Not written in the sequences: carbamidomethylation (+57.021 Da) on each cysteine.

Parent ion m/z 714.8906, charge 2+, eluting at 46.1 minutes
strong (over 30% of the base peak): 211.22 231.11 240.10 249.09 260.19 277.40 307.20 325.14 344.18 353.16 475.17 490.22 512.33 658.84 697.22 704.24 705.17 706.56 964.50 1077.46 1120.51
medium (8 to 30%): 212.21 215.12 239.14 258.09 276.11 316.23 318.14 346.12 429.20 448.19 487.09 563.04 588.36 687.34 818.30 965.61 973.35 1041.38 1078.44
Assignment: LPVFMHPAFIEK, high, 95%
Elemental formula: C70H105N15O15S; Calculated mass: 1427.7635 Da; Error: +2.2 ppm; Share of listed intensity explained: 26%; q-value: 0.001; Source protein: Plipastatin synthase subunit D (ppsD, P94459); Protein positions: 2991-3002; Neutral mass: 1427.767 Da; Order not fixed by the main ion series: V3-F4, P7-I10, E11-K12
Fragment matches:
ion	m/z
b2	211.22
y2-H2O	258.09
y2	276.11
y6^2	353.16
a4	429.20
y8^2	487.09
b5	588.36
y11^2	658.84
y6-NH3	687.34
y6	704.24

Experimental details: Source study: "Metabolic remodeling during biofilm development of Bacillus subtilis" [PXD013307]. The origin of the sample is Bacillus subtilis subsp. subtilis NCIB 3610 = ATCC 6051 = DSM 10. The sample: strain: NCIB 3610; material: pellicle biofilm cells; time: 28 h. The proteins were cleaved with trypsin. MS2 fragmentation method: HCD. MS2 resolution: low (0.5 m/z tolerance).